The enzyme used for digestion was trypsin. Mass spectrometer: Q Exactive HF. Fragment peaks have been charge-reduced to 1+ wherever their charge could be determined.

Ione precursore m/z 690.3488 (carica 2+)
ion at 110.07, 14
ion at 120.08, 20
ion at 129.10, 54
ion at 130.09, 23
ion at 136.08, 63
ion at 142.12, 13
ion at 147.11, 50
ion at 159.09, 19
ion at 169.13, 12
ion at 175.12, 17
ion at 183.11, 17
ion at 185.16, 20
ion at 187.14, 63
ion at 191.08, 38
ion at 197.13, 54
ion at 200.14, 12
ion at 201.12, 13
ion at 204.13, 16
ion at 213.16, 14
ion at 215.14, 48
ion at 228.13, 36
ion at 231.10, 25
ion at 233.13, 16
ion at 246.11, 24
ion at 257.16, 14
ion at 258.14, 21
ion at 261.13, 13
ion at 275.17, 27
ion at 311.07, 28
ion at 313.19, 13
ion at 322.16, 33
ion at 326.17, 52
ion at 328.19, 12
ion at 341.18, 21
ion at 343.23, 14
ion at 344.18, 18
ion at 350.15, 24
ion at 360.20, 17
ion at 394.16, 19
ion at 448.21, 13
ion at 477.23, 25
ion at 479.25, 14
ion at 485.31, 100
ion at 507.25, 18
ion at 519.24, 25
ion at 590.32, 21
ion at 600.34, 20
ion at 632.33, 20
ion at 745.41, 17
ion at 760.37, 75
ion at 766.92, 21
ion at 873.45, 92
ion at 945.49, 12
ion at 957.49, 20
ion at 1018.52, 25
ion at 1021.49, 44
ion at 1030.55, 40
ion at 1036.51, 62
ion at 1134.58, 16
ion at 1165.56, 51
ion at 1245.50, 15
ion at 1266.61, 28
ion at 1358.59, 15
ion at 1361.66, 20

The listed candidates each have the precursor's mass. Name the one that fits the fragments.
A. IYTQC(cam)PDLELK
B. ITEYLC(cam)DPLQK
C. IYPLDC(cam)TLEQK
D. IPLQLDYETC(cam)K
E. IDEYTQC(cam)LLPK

The answer is ITEYLC(cam)DPLQK, option B. Matched ions (b and y): 2 for A, 12 for B, 3 for C, 2 for D and 2 for E.

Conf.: firm, 99%
Fragment annotation: 147.11 is y1 | 275.17 is y2 | 485.31 is y4 | 600.34 is y5 | 760.37 is y6 | 873.45 is y7 | 1036.51 is y8 | 1165.56 is y9 | 1266.61 is y10 | 215.14 is b2 | 344.18 is b3 | 507.25 is b4 | 129.10 is y1-H2O | 130.09 is y1-NH3 | 257.16 is y2-H2O | 258.14 is y2-NH3 | 197.13 is b2-H2O | 326.17 is b3-H2O | 187.14 is a2 | 479.25 is a4 | 231.10 is int TE | 394.16 is int TEY | 136.08 is immonium Y